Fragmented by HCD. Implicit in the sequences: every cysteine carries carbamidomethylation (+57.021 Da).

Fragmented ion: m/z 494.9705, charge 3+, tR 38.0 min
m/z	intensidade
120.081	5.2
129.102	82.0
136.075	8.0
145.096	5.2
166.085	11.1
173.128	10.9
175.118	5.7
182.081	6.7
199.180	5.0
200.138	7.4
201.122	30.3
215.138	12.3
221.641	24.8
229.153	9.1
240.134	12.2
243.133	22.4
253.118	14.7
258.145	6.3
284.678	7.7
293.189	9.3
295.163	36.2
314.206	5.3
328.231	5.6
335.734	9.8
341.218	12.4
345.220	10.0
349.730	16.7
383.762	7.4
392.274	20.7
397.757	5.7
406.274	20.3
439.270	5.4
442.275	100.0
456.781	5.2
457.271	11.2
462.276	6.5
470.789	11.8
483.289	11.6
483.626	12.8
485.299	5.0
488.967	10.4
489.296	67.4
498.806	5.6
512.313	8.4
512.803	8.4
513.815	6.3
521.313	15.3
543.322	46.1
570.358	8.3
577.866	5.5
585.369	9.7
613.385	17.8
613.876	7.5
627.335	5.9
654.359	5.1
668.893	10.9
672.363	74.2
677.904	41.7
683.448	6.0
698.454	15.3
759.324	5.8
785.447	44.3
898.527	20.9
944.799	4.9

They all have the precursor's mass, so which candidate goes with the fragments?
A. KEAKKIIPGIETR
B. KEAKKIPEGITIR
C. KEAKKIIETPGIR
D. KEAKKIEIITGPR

Pick C, KEAKKIIETPGIR.

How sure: high
Labelled peaks: {"175.118": "y1", "200.138": "internal AK", "215.138": "internal IE-CO", "221.641": "y4++", "240.134": "b2-H2O", "243.133": "internal IE", "258.145": "b2", "284.678": "b5-NH3++", "293.189": "b5++", "328.231": "internal AKK", "341.218": "b6-NH3++", "345.220": "y3", "349.730": "b6++", "397.757": "b7-NH3++", "406.274": "b7++", "439.270": "b4-H2O", "442.275": "y4", "457.271": "b4", "462.276": "b8-NH3++", "470.789": "b8++", "488.967": "prec-H2O+++", "489.296": "prec-NH3+++", "512.313": "b9-H2O++", "512.803": "b9-NH3++", "513.815": "y9++", "521.313": "b9++", "543.322": "y5", "577.866": "y10++", "585.369": "b5", "613.385": "y11++", "654.359": "y6-H2O", "668.893": "y12-H2O++", "672.363": "y6", "677.904": "y12++", "698.454": "b6", "785.447": "y7", "898.527": "y8"}